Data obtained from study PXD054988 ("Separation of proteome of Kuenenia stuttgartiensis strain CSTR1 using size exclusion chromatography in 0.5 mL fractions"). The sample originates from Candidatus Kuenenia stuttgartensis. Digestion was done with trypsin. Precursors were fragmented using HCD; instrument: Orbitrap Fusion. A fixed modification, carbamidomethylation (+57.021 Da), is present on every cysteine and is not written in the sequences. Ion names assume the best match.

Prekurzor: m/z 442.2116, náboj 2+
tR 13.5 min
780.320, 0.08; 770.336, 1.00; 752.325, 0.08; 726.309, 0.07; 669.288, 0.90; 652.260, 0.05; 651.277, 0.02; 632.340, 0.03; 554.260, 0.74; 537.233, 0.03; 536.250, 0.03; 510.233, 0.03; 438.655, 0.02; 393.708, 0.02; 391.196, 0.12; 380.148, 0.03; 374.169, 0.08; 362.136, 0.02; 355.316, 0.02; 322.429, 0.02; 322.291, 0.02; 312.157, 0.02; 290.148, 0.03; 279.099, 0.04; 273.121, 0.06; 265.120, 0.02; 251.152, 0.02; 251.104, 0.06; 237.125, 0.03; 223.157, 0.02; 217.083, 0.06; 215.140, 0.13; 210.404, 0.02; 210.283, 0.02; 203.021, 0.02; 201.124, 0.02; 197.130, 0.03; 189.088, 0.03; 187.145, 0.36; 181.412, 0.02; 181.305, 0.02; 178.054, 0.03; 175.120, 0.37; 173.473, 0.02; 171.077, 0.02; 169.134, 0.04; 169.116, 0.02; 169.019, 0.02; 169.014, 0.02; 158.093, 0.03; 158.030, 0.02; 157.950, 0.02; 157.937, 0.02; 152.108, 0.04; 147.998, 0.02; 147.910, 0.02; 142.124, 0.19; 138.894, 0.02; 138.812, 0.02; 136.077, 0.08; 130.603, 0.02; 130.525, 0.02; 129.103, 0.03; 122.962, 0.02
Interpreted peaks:
y1: 175.120
y2: 290.148
y3: 391.196
y4: 554.260
y5: 669.288
y6: 770.336
b2: 215.140
y1-NH3: 158.093
y2-NH3: 273.121
y3-NH3: 374.169
y4-H2O: 536.250
y4-NH3: 537.233
y5-H2O: 651.277
y5-NH3: 652.260
y6-H2O: 752.325
b2-H2O: 197.130
b3-H2O: 312.157
a2: 187.145
internal TD-CO: 189.088
internal TD: 217.083
internal YT-CO: 237.125
internal DY-CO: 251.104
internal YT: 265.120
internal DY: 279.099
internal TDY-H2O: 362.136
internal TDY: 380.148
imm Y: 136.077
Assignment: ITDYTDR (0.99)
PTMs: none
Chemical formula: C37H58N10O15
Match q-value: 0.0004
Source protein: Beta-ketoacyl-[acyl-carrier-protein] synthase III (fabH, Q1PYH3)
Position in protein: 156-162
Measured neutral mass: 882.409 Da